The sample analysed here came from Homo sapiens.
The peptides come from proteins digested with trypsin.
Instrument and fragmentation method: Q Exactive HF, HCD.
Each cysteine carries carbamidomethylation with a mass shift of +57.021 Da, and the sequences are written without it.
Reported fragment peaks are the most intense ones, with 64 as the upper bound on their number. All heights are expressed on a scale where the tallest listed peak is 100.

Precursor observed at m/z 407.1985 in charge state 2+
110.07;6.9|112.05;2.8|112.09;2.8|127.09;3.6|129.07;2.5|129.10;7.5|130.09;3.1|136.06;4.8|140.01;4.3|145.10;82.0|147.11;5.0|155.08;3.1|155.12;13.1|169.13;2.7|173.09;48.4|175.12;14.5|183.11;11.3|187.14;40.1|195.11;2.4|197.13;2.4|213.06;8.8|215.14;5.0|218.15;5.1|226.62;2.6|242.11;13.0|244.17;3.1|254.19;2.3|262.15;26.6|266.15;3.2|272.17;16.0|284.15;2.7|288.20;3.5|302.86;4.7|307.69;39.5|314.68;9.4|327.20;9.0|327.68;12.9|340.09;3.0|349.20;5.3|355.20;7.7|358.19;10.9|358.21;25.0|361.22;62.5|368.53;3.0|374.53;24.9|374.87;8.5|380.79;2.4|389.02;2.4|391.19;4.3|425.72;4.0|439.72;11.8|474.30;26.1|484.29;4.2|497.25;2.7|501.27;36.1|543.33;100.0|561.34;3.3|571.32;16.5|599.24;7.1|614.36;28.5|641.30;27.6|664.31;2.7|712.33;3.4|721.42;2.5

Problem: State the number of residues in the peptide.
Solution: Peptide length = 7 residues.

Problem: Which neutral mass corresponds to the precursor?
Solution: Mass (neutral) 812.382 Da, computed as (m/z − 1.00728) × 2.

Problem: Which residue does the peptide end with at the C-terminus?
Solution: R (arginine).

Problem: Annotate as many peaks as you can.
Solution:
112.09: imm R-NH3
145.10: a(2)
155.08: b(2)-H2O
173.09: b(2)
175.12: y(1)
242.11: b(3)-H3PO4
262.15: y(2)
272.17: y(5)-H3PO4++
307.69: y(6)-H3PO4++
340.09: b(3)
355.20: b(4)-H3PO4
358.21: precursor-H3PO4++
361.22: y(3)
474.30: y(4)
543.33: y(5)-H3PO4
614.36: y(6)-H3PO4
641.30: y(5)

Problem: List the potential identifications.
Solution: TAS[+79.9663]LVSR (0.99)